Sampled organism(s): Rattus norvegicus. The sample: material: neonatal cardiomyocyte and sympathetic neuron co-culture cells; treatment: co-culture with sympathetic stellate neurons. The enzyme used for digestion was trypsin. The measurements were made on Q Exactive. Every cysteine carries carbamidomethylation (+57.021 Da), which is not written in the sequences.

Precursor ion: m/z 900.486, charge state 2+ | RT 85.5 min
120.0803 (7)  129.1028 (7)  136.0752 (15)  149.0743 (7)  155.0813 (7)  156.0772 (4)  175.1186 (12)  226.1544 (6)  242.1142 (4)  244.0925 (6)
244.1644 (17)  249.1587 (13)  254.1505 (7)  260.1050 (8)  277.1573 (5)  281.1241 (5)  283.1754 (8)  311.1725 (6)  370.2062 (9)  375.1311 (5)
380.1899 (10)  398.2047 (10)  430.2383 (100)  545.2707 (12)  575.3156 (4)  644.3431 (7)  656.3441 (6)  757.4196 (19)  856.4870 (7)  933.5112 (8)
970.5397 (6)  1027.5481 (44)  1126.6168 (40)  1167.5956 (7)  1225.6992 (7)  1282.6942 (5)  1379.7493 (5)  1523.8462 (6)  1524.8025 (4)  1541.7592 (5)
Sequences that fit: {"LYSGPGVVGNVLVDPSAR": 0.99}
Molecular formula: C80H130N22O25 | Monoisotopic mass: 1798.9577 Da | Matched intensity: 72% | Bonds covered: 13 of 17 | Protein match: Mannose-1-phosphate guanylyltransferase catalytic subunit beta (Gmppb, A6I329) | Observed mass: 1798.957 Da | Order not fixed by the main ion series: L1-Y2, S3-G4, P15-A17
Matched peaks: y1 (175.1186); y4 (430.2383); y5 (545.2707); y6 (644.3431); y7 (757.4196); y8 (856.4870); y9 (970.5397); y10 (1027.5481); y11 (1126.6168); y12 (1225.6992); y13 (1282.6942); y14 (1379.7493); y16 (1523.8462); b2 (277.1573); b7-H2O (656.3441); a2 (249.1587); internal GP (155.0813); internal SGP (242.1142); internal PGV (254.1505); internal GPGV (311.1725); internal VVGN (370.2062); immonium Y (136.0752)